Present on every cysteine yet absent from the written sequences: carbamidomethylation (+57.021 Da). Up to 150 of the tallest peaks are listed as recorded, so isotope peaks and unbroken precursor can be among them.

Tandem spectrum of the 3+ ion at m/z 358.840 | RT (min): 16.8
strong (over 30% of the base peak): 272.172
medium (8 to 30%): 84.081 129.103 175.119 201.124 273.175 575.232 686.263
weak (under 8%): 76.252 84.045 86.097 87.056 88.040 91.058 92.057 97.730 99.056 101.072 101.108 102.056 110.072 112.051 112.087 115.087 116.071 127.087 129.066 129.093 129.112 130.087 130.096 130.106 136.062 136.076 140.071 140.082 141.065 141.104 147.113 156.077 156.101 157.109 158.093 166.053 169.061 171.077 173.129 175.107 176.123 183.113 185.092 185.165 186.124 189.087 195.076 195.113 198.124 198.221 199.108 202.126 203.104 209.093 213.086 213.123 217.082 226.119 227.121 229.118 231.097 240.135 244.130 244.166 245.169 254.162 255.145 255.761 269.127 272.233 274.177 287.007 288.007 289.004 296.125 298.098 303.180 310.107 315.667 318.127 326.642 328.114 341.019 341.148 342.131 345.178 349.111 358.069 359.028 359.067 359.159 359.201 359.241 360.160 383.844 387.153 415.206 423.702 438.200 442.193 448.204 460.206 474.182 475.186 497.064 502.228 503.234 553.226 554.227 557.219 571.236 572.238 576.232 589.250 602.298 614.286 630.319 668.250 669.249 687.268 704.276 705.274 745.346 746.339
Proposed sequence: VETDKDDPR, 99%
Modifications: none
Calculated mass: 1073.4989 Da
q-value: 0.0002
Precursor neutral mass: 1073.498 Da
Peaks accounted for: y1 175.119 | y2 272.172 | y4 502.228 | y5 630.319 | y5++ 315.667 | y6 745.346 | y7++ 423.702 | b2 229.118 | y1-H2O 157.109 | y1-NH3 158.093 | y2-H2O 254.162 | y2-NH3 255.145 | a2 201.124 | int. DP-CO 185.092 | int. TD-CO 189.087 | int. ET-CO 203.104 | int. DP 213.086 | int. TD 217.082 | int. ET 231.097 | int. DK 244.130 | int. DDP 328.114 | int. TDK 345.178 | int. DKD 359.159 | int. TDKD 460.206 | int. DKDD 474.182 | immonium E-H2O 84.045 | immonium K-NH3 84.081 | immonium D 88.040 | immonium K 101.108 | immonium E 102.056 | immonium R-NH3 112.087 | immonium R 129.112 | y1 iso1 176.123 | a2 iso1 202.126 | y2 iso1 273.175 | y2 iso2 274.177 | int. DKD iso1 360.160 | int. DKDD iso1 475.186 | y4 iso1 503.234

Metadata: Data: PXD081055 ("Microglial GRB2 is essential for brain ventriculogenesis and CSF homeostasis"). Sample origin: Mus musculus. Sample details: material: whole brain; genotype: microglia-specific Grb2 knockout (Cx3cr1-Cre Grb2 fl/fl); health: hydrocephalus. Protease used: trypsin. Measured on Q Exactive Plus (HCD).